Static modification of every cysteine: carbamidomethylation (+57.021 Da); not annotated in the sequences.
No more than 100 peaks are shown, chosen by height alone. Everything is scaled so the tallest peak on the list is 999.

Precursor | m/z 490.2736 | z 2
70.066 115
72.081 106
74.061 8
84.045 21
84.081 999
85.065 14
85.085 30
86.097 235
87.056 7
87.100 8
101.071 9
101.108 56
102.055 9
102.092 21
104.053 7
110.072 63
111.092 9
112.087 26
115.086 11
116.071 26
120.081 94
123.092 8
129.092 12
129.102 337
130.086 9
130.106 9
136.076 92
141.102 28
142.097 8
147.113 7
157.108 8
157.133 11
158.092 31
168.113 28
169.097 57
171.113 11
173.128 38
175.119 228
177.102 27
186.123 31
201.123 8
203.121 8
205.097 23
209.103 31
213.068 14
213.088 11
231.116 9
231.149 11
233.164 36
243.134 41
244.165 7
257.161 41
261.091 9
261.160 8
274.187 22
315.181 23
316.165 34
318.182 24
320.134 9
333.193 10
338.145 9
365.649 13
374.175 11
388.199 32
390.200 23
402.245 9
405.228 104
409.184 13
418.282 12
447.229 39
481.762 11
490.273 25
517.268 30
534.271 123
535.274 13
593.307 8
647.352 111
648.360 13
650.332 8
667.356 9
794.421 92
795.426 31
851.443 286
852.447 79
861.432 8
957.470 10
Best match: KGFIQ[Deamidated]MVR 0.99
Monoisotopic mass: 978.5321 Da | Share of listed intensity explained: 74% | Bond coverage: 7 of 7 | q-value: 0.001 | Protein match: Beta-methylmalyl-CoA/L-malyl-CoA lyase (SAMN04488557_3705, A0A1I7NV08) | Location: 75-82 | Order not fixed by the main ion series: none
What each peak is: {"84.081": "immonium K-NH3", "851.443": "y7", "86.097": "immonium L/I", "175.119": "y1", "534.271": "y4", "647.352": "y5", "72.081": "immonium V", "405.228": "y3", "120.081": "immonium F", "794.421": "y6", "852.447": "y7 M+1", "169.097": "b2-NH3", "101.108": "a1", "257.161": "y2-NH3", "243.134": "internal IQ[Deamidated]", "233.164": "internal FI-CO", "316.165": "b3-NH3", "388.199": "y3-NH3", "186.123": "b2", "158.092": "y1-NH3", "795.426": "y6 M+1", "85.085": "immonium K-NH3 M+1", "168.113": "b2-H2O", "177.102": "internal GF-CO", "112.087": "immonium R-NH3", "490.273": "precursor²⁺", "318.182": "internal GFI", "315.181": "b3-H2O", "205.097": "internal GF", "390.200": "internal FIQ[Deamidated]", "274.187": "y2", "648.360": "y5 M+1", "535.274": "y4 M+1", "374.175": "internal IQ[Deamidated]M", "481.762": "precursor-NH3²⁺", "333.193": "b3", "261.091": "internal Q[Deamidated]M", "231.116": "internal MV", "261.160": "internal FI", "87.100": "immonium L/I M+1", "157.108": "y1-H2O", "203.121": "internal MV-CO", "104.053": "immonium M"}

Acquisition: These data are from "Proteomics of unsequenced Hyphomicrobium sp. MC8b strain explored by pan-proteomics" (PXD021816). Sample: Hyphomicrobium sp. MC8b. The protease here was trypsin. The data come from Q Exactive HF.